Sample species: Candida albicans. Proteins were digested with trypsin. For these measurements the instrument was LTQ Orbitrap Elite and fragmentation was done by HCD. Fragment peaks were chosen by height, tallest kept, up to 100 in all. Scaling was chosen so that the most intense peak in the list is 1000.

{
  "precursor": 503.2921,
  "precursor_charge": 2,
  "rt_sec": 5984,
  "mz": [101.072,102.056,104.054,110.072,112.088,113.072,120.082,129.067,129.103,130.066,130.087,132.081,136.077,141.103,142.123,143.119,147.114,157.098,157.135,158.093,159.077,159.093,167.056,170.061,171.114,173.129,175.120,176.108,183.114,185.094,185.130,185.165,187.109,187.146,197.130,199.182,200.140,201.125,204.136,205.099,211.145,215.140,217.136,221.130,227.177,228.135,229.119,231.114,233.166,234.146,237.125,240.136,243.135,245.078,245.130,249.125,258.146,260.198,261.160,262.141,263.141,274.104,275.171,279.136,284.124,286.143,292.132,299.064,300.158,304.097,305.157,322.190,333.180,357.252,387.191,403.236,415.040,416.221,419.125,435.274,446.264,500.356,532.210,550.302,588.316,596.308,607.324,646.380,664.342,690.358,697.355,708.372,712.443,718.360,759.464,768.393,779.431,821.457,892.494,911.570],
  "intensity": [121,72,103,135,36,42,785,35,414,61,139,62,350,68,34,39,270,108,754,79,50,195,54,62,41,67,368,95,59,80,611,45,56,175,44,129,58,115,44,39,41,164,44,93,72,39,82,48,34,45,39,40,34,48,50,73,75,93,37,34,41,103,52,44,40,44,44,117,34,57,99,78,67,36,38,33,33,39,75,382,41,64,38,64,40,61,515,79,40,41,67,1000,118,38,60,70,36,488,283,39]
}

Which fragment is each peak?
[(708.372, "y6"), (120.082, "imm(F)"), (157.135, "a2"), (185.130, "b2"), (607.324, "y5"), (821.457, "y7"), (435.274, "y3"), (175.120, "y1"), (892.494, "y8"), (187.146, "int. IT-CO"), (215.140, "int. IT"), (201.125, "int. DI-CO"), (274.104, "int. TGD"), (229.119, "int. DI"), (158.093, "y1-NH3"), (322.190, "y2"), (550.302, "y4"), (159.077, "int. TG"), (286.143, "int. GDI"), (197.130, "int. IT-H2O"), (690.358, "y6-H2O"), (387.191, "int. ITGD"), (261.160, "int. IF"), (112.088, "imm(R-NH3)"), (233.166, "int. IF-CO")]

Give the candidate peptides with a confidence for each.
1. LAITGDIFR (confidence 99%)

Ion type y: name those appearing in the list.
y1, y2, y3, y4, y5, y6, y7 and y8.

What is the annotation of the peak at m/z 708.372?
Ion y6 is the peak at m/z 708.372: the last 6 residues (TGDIFR), charge 1+.

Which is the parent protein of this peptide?
Cation-transporting ATPase (CAALFM_C202490CA, A0A1D8PGL4), residues 997 to 1005.

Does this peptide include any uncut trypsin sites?
It has none.